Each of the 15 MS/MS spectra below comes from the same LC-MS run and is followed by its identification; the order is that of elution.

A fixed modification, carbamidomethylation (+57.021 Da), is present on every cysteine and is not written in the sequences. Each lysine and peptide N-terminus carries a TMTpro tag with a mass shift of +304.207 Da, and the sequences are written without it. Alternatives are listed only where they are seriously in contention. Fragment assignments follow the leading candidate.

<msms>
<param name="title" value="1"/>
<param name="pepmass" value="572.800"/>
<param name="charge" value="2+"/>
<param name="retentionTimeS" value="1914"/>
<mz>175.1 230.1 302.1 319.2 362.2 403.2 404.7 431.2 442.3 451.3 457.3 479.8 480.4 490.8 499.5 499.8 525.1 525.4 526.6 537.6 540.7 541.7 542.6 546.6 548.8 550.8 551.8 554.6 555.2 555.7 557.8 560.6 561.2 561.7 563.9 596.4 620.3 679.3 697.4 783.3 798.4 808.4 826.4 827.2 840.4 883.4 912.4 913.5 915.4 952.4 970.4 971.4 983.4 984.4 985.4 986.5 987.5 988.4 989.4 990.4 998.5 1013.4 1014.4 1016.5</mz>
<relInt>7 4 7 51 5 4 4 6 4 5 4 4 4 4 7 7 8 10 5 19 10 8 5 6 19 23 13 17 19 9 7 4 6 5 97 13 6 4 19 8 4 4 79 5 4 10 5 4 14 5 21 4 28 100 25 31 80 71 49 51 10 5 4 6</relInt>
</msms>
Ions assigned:
parent-H2O^2: 563.9
b5: 826.4
y3: 319.2
b7: 970.4
b4: 697.4
b3: 596.4
b6: 883.4
b2: 525.4
y7: 783.3
y1: 175.1
y6: 620.3
y4-NH3: 431.2
b1: 362.2
b7-H2O: 952.4
b5+i: 827.2
b7+i: 971.4
b5-H2O: 808.4
a5: 798.4
b4-H2O: 679.3
Putative peptide: GYATEGSR, 99%
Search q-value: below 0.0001; Neutral mass: 1143.585 Da

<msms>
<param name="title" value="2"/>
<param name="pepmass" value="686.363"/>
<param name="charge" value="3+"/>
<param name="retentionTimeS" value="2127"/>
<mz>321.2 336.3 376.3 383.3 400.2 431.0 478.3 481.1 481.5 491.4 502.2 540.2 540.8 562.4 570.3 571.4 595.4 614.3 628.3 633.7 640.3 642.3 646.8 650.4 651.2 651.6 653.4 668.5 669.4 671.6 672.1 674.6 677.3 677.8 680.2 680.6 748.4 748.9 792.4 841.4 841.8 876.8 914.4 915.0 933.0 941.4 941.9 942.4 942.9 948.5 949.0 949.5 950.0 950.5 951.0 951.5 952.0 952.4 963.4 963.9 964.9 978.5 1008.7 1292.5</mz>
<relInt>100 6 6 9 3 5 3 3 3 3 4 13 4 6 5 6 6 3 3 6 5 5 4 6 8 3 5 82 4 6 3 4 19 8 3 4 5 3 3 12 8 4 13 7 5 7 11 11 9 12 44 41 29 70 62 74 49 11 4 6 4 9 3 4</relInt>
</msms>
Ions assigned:
y3-NH3: 677.3
y7^2: 540.2
y13^2: 841.4
b13^2: 941.9
y4^2: 383.3
b7: 978.5
b1: 376.3
b3: 562.4
b10: 1292.5
b10^2: 646.8
y6: 1008.7
b5: 792.4
Putative peptide: AGEETGEANEASKR, 90%
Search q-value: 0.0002; Neutral mass: 2056.067 Da

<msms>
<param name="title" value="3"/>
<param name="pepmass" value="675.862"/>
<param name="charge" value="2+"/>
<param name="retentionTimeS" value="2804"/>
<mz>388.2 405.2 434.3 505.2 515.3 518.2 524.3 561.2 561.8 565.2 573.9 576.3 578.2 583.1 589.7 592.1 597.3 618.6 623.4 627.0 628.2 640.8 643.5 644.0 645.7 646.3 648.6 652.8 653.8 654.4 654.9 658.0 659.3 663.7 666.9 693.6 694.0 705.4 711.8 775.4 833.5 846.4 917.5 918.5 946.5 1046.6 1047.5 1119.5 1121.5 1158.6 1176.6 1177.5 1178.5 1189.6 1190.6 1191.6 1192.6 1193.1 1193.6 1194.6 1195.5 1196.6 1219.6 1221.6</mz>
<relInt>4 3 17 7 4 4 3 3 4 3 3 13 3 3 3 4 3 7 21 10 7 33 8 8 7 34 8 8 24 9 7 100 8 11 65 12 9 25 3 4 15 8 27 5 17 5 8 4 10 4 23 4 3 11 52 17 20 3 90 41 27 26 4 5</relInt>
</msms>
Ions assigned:
parent-H2O^2: 666.9
y5: 646.3
y8: 917.5
b4: 705.4
b8: 1176.6
b1: 434.3
b6: 946.5
b5: 833.5
b3: 576.3
b7: 1047.5
y7: 846.4
b2: 505.2
b8+i: 1177.5
y6: 775.4
y4: 518.2
b8-H2O: 1158.6
y3: 405.2
Putative peptide: EAAEQLTER, 99%
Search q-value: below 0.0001; Neutral mass: 1349.709 Da

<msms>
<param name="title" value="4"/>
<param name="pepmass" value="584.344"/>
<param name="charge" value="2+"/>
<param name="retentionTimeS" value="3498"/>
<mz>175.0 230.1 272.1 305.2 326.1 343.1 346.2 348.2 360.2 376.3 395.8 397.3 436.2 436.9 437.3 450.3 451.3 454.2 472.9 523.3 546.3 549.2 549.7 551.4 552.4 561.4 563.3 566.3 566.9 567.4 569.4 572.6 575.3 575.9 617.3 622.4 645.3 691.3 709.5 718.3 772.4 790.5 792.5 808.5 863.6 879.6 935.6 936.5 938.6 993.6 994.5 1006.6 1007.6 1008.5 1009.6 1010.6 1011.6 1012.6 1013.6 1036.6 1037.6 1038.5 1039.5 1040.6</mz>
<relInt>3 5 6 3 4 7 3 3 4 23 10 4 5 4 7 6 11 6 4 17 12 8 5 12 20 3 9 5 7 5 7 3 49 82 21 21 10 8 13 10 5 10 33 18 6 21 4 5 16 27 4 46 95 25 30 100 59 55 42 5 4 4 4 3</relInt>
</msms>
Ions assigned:
parent-H2O^2: 575.3
y7: 792.5
b7: 993.6
b1: 376.3
b6: 879.6
b3: 622.4
b5: 808.5
b2: 523.3
b4: 709.5
y5: 546.3
y6: 645.3
b5-H2O: 790.5
b4-H2O: 691.3
y3-NH3: 343.1
y2-NH3: 272.1
y4^2: 230.1
b7+i: 994.5
y3: 360.2
a1: 348.2
y1: 175.0
Putative peptide: AFVSVANR, 99%
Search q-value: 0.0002; Neutral mass: 1166.673 Da

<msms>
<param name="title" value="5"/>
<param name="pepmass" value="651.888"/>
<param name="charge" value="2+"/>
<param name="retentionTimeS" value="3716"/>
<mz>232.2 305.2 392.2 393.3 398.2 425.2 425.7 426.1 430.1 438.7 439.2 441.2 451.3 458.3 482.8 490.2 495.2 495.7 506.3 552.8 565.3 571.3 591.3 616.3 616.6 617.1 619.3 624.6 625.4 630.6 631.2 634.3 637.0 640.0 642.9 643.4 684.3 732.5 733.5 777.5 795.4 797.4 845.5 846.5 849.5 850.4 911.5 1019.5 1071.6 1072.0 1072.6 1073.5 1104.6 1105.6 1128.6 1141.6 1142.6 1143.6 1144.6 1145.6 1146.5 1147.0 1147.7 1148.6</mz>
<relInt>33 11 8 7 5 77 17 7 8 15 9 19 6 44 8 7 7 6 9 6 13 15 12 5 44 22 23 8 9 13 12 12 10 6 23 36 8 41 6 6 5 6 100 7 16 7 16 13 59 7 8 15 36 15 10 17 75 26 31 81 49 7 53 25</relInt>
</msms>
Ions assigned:
b5: 845.5
b7: 1071.6
y4: 458.3
b4: 732.5
y2: 232.2
parent-H2O^2: 642.9
b3: 619.3
y4-NH3: 441.2
y8: 911.5
y5: 571.3
a3: 591.3
b8: 1128.6
b2: 506.3
y6: 684.3
b1: 392.2
b5+i: 846.5
y7: 797.4
b4+i: 733.5
Putative peptide: SNLIIPEGR, 99%
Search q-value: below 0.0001; Neutral mass: 1301.761 Da

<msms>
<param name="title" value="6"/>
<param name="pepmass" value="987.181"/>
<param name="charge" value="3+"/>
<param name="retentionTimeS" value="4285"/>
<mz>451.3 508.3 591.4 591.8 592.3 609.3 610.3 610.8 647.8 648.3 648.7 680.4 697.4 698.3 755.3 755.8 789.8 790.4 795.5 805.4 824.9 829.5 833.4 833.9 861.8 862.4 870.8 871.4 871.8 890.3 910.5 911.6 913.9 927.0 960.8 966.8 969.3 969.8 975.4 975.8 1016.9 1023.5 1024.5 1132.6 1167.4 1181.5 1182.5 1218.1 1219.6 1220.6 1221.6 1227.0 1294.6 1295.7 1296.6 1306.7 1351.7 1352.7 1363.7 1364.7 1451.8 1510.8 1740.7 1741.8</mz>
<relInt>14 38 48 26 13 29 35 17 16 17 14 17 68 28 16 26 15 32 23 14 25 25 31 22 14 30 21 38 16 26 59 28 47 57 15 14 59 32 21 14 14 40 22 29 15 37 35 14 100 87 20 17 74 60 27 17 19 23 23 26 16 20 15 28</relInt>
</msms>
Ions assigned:
y9: 1219.6
y9+i: 1220.6
b8: 1294.6
b3: 697.4
b8+i: 1295.7
y6: 910.5
b16^2: 969.3
y3-H2O or b7^2: 591.4
y7: 1023.5
b14^2: 871.4
y2: 508.3
b7: 1181.5
b7+i: 1182.5
y9^2: 610.3
y15^2: 833.4
y20^2: 1132.6
y3: 609.3
y6+i: 911.6
b3+i: 698.3
y16^2: 890.3
b11^2: 755.8
y5: 795.5
y11: 1363.7
y7+i: 1024.5
b9: 1351.7
y4: 680.4
y10: 1306.7
b21^2: 1227.0
b8^2: 647.8
b12-H2O^2: 789.8
b14: 1740.7
y14^2: 805.4
y1: 451.3
Putative peptide: YTQPCQVIGGTSGSPVIDDATGK, 99%
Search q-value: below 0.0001; Neutral mass: 2958.521 Da

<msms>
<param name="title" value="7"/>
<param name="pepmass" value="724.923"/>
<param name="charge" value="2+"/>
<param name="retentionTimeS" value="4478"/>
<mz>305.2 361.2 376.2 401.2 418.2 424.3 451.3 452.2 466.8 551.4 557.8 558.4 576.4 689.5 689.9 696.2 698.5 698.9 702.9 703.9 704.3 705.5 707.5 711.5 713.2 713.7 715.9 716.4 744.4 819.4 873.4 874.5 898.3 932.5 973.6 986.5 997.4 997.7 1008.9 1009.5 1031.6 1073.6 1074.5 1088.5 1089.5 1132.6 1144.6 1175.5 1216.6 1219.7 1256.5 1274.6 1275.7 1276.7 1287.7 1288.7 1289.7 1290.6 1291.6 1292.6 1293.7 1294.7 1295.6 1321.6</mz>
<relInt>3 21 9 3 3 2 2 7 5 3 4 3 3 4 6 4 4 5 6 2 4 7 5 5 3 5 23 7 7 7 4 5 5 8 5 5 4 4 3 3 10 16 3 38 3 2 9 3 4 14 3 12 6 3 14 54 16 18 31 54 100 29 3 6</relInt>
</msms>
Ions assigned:
parent-H2O^2: 715.9
y10: 1073.6
b10: 1274.6
b7: 1031.6
b1: 376.2
b6: 932.5
b4: 705.5
y7: 744.4
b5: 819.4
b10+i: 1275.7
y9: 986.5
y8: 873.4
y4: 418.2
b3: 576.4
y10+i: 1074.5
b3-H2O: 558.4
y4-NH3: 401.2
b8: 1132.6
Putative peptide: ASLENLVTAAR, 90%
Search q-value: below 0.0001; Neutral mass: 1447.831 Da

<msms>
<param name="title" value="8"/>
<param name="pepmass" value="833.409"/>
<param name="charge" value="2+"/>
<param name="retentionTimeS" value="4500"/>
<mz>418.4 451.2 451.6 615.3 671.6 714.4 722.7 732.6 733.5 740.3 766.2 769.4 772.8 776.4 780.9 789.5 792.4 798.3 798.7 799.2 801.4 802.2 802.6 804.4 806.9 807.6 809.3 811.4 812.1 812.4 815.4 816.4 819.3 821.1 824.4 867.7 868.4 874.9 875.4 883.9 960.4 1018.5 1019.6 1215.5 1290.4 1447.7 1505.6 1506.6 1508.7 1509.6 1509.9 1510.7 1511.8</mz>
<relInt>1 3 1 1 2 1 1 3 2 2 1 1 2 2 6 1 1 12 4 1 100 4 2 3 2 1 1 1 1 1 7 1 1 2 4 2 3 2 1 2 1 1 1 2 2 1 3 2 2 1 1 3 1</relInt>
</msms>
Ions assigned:
y6: 798.3
parent-H2O^2: 824.4
b5: 868.4
y3: 451.2
Putative peptide: ATEM[+15.9949]DFAEYLR, 90%
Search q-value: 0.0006; Neutral mass: 1664.803 Da

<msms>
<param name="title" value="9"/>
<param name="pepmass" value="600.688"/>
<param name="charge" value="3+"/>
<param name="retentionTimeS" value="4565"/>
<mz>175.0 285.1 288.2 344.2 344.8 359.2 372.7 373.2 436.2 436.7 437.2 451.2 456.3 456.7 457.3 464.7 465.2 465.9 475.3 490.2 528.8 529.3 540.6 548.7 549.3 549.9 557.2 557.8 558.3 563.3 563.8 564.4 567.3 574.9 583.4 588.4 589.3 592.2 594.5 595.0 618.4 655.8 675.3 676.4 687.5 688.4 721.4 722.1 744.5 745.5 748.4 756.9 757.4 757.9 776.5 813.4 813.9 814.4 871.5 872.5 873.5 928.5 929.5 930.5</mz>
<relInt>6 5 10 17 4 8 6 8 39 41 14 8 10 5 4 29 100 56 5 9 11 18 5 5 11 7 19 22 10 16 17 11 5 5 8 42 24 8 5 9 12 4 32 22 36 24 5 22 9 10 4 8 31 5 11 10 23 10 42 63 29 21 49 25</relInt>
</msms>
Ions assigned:
b6: 872.5
b7: 929.5
b3: 588.4
y8: 871.5
y8^2: 436.7
b4: 687.5
y6: 675.3
b13^2: 757.4
y9^2: 464.7
b6+i: 873.5
b7+i: 930.5
b14^2: 813.9
y11^2: 557.8
y9: 928.5
y10^2: 529.3
b9^2: 563.3
y5: 618.4
y2: 288.2
y4: 490.2
b5: 744.5
parent-H2O^3: 595.0
y3: 359.2
y1: 175.0
b2: 475.3
b12^2: 721.4
b11^2: 655.8
Putative peptide: VAIVGQGPVGQMALR, 99%
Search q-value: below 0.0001; Neutral mass: 1799.042 Da

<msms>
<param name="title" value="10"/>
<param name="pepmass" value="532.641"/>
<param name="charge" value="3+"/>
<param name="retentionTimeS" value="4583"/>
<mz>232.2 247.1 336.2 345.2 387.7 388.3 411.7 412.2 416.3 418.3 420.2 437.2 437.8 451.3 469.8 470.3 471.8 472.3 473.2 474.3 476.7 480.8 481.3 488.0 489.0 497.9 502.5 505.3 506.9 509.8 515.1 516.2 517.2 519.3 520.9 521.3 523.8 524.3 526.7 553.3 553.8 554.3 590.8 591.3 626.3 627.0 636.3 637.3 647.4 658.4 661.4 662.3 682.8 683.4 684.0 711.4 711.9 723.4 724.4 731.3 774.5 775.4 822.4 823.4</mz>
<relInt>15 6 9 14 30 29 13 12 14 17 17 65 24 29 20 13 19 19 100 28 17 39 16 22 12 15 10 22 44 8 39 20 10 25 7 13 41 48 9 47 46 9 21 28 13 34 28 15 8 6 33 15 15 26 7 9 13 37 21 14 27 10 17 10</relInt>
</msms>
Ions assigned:
y5: 473.2
b6^2: 437.2
b8-H2O^2: 553.3
b7^2: 480.8
y7: 723.4
b4: 661.4
y5+i: 474.3
y6: 636.3
b5: 774.5
y7+i: 724.4
b9^2: 590.8
y8: 822.4
y2: 232.2
b4+i: 662.3
y6+i: 637.3
b11^2: 682.8
y4: 416.3
y3: 345.2
b10^2: 626.3
y8^2: 411.7
y8+i: 823.4
b5+i: 775.4
b12^2: 711.4
Putative peptide: GDALIVSYGAIGR, 99%
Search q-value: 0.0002; Neutral mass: 1594.901 Da

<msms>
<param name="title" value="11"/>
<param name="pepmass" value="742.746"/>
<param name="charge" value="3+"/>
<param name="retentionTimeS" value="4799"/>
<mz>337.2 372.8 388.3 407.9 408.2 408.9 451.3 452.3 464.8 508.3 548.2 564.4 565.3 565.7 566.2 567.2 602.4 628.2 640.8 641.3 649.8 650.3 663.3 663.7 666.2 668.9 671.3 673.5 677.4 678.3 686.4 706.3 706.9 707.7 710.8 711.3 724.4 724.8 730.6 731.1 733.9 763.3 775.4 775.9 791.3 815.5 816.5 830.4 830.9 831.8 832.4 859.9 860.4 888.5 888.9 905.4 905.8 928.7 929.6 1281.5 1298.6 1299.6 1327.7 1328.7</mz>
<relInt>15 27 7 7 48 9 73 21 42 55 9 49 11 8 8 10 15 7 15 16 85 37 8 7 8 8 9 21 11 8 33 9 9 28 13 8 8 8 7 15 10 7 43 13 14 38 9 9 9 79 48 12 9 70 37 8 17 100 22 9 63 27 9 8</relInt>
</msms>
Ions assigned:
b7: 928.7
y9^2: 649.8
y1: 451.3
b15^2: 888.5
y9: 1298.6
y2: 508.3
b6^2: 408.2
b7^2: 464.8
b6: 815.5
y9+i: 1299.6
b7+i: 929.6
y1+i: 452.3
b4: 673.5
b3: 602.4
y9-H2O^2: 640.8
b14^2: 859.9
y3: 671.3
y10^2: 706.3
b6+i: 816.5
b11^2: 663.3
Putative peptide: AIIAAALPANDDDYGK, 99%
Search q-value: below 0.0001; Neutral mass: 2225.216 Da

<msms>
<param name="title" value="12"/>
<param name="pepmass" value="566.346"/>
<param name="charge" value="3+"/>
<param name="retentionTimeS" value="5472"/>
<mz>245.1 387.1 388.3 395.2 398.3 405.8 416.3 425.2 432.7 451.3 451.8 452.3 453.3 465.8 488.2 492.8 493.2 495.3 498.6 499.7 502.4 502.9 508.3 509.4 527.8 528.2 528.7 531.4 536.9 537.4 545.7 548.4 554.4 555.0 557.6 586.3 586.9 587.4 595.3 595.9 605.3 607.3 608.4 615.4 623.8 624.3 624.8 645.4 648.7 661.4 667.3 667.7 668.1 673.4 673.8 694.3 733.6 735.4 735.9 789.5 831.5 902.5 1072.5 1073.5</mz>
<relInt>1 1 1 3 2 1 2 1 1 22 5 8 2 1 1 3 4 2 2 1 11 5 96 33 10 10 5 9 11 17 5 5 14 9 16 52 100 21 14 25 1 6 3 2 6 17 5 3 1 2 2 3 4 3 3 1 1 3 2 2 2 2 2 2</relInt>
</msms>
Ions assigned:
y2: 508.3
b9-H2O^2: 586.3
y2+i: 509.4
y1: 451.3
b10^2: 624.3
b9^2: 595.3
b7^2: 502.4
b8-H2O^2: 536.9
y3: 607.3
b6^2: 451.8
b7-H2O^2: 493.2
b4: 645.4
y3+i: 608.4
b5: 831.5
b5^2: 416.3
Putative peptide: GLLGWATSVGK, 99%
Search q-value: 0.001; Neutral mass: 1696.016 Da

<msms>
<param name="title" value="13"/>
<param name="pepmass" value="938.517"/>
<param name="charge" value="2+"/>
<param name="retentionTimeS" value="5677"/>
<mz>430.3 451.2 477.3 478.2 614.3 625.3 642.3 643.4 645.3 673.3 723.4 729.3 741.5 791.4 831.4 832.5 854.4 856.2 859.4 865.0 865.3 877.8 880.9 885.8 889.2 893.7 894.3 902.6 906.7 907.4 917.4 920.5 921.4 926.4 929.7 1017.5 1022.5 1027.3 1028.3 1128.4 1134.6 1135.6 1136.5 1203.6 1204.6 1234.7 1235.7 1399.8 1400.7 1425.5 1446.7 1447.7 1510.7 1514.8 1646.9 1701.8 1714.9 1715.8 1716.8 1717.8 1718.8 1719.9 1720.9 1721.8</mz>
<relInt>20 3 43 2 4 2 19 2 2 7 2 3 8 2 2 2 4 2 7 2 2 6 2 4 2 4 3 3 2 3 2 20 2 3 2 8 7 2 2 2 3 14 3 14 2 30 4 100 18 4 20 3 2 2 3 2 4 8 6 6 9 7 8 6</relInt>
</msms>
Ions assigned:
y12: 1399.8
b2: 477.3
b8: 1234.7
y4: 430.3
b10: 1446.7
y6: 642.3
y12+i: 1400.7
y10: 1203.6
b7: 1135.6
y9: 1017.5
y7: 741.5
b4: 673.3
b5: 859.4
b6: 1022.5
y8: 854.4
b8+i: 1235.7
b7+i: 1136.5
b10+i: 1447.7
y6-NH3: 625.3
y13: 1514.8
a5: 831.4
y10+i: 1204.6
y6+i: 643.4
b13: 1701.8
b2+i: 478.2
y7-H2O: 723.4
Putative peptide: GDPVWYLVPDGVVR, 99%
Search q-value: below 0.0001; Neutral mass: 1875.019 Da

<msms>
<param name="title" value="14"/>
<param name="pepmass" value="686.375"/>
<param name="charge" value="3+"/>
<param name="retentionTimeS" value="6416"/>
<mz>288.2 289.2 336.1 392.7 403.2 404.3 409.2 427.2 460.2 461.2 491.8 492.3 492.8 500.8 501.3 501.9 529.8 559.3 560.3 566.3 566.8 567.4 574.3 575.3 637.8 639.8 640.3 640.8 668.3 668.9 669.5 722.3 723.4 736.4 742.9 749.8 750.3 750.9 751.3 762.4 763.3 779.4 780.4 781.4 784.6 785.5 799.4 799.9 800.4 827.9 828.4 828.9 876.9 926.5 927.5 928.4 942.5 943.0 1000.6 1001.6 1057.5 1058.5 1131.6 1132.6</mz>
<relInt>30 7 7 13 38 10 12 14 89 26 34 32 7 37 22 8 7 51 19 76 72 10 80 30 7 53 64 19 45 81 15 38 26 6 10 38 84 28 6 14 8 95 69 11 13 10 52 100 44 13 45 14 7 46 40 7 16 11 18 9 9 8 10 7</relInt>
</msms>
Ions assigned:
b12^2: 799.9
y7: 779.4
y4: 460.2
b11^2: 750.3
b10^2: 668.9
b3: 574.3
b8^2: 566.3
b9^2: 640.3
y5: 559.3
y8: 926.5
b13^2: 828.4
y3: 403.2
y6: 722.3
y2: 288.2
b3+i: 575.3
y4+i: 461.2
y5+i: 560.3
b7: 1000.6
b15^2: 942.5
y7-NH3: 762.4
b5: 784.6
y3+i: 404.3
b8: 1131.6
b7+i: 1001.6
y9: 1057.5
y7-NH3+i: 763.3
b4^2: 336.1
y11^2: 637.8
b8+i: 1132.6
Putative peptide: GLVPLSEMFGYVGDLR, 99%
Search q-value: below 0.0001; Neutral mass: 2056.103 Da

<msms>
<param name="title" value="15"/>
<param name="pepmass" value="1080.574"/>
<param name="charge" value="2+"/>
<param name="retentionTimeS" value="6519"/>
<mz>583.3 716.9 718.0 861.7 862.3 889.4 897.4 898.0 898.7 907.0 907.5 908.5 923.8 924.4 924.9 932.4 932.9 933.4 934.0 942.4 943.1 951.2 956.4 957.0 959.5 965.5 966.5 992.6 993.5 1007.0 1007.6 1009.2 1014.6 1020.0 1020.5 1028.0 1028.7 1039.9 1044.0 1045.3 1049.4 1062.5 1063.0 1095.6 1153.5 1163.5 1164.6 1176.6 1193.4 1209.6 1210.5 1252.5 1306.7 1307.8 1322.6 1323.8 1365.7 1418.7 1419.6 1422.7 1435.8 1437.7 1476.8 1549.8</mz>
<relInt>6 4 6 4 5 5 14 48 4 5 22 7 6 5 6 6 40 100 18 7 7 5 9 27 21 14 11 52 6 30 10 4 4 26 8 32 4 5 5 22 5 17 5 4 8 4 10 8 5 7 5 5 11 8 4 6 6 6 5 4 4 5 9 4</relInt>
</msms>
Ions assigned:
b6: 1007.6
y10: 1153.5
b8: 1209.6
y12: 1365.7
b2: 583.3
y11: 1252.5
b8+i: 1210.5
b10: 1437.7
y9-NH3: 1049.4
Putative peptide: YDVLLVSDEVICAFGR, 90%
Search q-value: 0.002; Neutral mass: 2159.133 Da

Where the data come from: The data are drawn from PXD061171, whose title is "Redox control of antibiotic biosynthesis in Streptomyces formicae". Organism of origin: Streptomyces formicae. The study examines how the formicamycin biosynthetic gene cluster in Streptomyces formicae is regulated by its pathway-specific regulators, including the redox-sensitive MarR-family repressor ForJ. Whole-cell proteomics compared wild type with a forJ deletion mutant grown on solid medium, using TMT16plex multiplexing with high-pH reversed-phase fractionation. Recorded for this sample: material: whole-cell biomass; medium: SFM agar; time: 5 days growth. The protease used was trypsin. The fragmentation method was CID, and the measurements were made on Orbitrap Eclipse. Low-resolution MS/MS; allow 0.5 m/z on fragment masses.